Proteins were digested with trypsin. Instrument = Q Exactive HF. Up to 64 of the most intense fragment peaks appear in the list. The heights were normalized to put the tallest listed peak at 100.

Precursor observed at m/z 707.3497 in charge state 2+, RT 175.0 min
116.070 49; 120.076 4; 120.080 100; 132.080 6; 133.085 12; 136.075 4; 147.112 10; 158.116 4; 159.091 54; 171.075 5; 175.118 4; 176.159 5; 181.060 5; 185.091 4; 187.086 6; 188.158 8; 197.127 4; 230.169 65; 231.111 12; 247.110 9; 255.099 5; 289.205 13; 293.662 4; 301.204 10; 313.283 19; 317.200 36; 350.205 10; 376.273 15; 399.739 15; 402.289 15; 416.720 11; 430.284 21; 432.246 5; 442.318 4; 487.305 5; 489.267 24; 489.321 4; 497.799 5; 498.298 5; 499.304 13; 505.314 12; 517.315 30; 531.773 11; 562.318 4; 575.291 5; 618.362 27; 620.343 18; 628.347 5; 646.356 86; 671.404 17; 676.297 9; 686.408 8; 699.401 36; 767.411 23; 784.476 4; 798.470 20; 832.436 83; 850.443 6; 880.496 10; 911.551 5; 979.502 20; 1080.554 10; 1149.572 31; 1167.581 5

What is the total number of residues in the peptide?
Residues: 10.

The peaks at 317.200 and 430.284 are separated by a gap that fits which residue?
Here the gap is 113.084, a match for leucine or isoleucine (L/I) with its residue mass of 113.084.

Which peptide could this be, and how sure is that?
{"(+229.16)-SISEWFTSMP": "99%"}

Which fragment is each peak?
mz,ion
116.070,y1+
120.080,immonium F
159.091,immonium W
230.169,whole tag
247.110,y2+
289.205,a1+
317.200,b1+
402.289,a2+
430.284,b2+
489.321,a3+
499.304,b3-H2O+
517.315,b3+
618.362,a4+
628.347,b4-H2O+
646.356,b4+
832.436,b5+
979.502,b6+
1080.554,b7+
1149.572,b8-H2O+
1167.581,b8+

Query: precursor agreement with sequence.
The error is 0.0 ppm relative to the theoretical m/z of 707.3497.